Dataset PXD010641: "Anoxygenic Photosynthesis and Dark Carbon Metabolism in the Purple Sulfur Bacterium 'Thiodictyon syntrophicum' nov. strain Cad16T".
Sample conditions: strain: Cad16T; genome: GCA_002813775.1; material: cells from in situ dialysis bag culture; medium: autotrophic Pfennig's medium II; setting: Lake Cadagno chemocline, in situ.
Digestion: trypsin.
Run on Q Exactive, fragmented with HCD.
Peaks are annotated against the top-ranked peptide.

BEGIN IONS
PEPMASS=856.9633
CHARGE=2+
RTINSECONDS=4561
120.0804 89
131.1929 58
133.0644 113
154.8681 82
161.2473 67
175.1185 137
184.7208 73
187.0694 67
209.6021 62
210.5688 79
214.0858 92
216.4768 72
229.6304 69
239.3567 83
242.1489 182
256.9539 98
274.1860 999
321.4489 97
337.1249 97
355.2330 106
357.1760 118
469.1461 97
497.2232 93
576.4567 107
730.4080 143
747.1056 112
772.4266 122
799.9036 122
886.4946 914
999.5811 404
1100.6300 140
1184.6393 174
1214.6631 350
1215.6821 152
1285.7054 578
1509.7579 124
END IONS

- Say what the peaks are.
  y1 +R: 175.1185
y2 +V: 274.1860
y6: 730.4080
y8 +GV: 886.4946
y9 +L: 999.5811
y10 +T: 1100.6300
y11 +N: 1214.6631
y12 +A: 1285.7054
b2 +AD: 187.0694
int(LQ): 242.1489
int(DLQ): 357.1760

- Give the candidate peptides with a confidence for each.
  ADLQANTLGVEVIDVR
Confidence in the match: 99%
Competing matches: -

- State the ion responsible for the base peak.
  The ion y2 accounts for m/z 274.1860: the last 2 residues (VR), charge 1+.

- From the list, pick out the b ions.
  b2.

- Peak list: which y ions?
  y1, y2, y6, y8, y9, y10, y11 and y12.

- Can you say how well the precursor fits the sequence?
  Compared with the calculated m/z (856.9625), the error amounts to +0.9 ppm.